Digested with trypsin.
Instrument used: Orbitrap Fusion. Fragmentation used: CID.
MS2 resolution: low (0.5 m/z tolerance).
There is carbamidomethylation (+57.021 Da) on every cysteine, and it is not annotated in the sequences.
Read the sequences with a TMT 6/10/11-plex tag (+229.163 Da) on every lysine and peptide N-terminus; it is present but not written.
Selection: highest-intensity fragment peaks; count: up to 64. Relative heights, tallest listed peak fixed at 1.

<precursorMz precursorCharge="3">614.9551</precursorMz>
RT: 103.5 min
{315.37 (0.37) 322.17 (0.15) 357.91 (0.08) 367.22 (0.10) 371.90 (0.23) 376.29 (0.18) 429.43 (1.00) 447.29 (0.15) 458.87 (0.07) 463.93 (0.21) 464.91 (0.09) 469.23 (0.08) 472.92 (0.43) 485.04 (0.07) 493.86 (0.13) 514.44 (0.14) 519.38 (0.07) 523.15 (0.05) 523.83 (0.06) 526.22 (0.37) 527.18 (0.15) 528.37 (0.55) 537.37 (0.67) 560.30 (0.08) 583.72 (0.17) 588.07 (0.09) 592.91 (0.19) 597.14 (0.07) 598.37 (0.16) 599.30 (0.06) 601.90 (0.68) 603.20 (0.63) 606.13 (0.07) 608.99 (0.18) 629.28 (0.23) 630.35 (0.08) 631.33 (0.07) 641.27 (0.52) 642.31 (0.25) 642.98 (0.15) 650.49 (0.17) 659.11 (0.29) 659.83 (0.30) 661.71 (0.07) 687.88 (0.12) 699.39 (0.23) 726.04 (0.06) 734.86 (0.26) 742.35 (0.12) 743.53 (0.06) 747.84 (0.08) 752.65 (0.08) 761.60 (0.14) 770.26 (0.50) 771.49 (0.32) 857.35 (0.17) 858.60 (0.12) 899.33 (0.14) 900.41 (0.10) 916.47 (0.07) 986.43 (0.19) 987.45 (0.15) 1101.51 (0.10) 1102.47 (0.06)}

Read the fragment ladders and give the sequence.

With m/z 614.9551 and charge 3+, the precursor has a neutral mass of 1841.843 Da.

Starting from water plus a proton (19.018), the y series reads from the C-terminus:
y2 322.17: +303.15 = perhaps F + R, or M(+15.99) + R (order unknown)
y3 469.23: +147.06 = F
y4 526.22: +56.99 = G
y5 641.27: +115.05 = D
y6 770.26: +128.99 = E
y7 899.33: +129.07 = E
y8 986.43: +87.10 = S
y9 1101.51: +115.08 = D
From the last y ion up to MH+: 741.34 = an unread stretch

b ions in order from the N-terminus, measured from a proton (1.007):
b1 367.22: +366.21 = H with the terminal +229.16
b3 629.28: +262.06 = perhaps D + F, or D + M(+15.99), or M + M, or V + Y (order unknown)
b4 742.35: +113.07 = L/I
b5 857.35: +115.00 = D

Result: H<262.06>LDSEEDGF<303.15>, incomplete where a mass is shown. L is written for L/I.

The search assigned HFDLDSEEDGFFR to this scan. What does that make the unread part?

The gap of 262.06 is FD, calculated 262.095.
The gap of 303.15 is FR, calculated 303.170.
Calculated mass 1841.842 Da; observed 1841.843 Da.

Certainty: high
Assignments: {"315.37": "b3 2+", "322.17": "y2", "367.22": "b1", "371.90": "b4 2+", "429.43": "b5 2+", "463.93": "b6-H2O 2+", "469.23": "y3", "472.92": "b6 2+", "493.86": "y8 2+", "526.22": "y4", "527.18": "y4 isotope", "528.37": "b7-H2O 2+", "537.37": "b7 2+", "592.91": "b8-H2O 2+", "601.90": "b8 2+", "608.99": "parent-H2O 3+", "629.28": "b3", "630.35": "b3 isotope", "641.27": "y5", "642.31": "y5 isotope", "650.49": "b9-H2O 2+", "659.11": "b9 2+", "687.88": "b10 2+", "742.35": "b4", "743.53": "b4 isotope", "761.60": "b11 2+", "770.26": "y6", "857.35": "b5", "899.33": "y7", "900.41": "y7 isotope", "986.43": "y8", "1101.51": "y9", "1102.47": "y9 isotope"}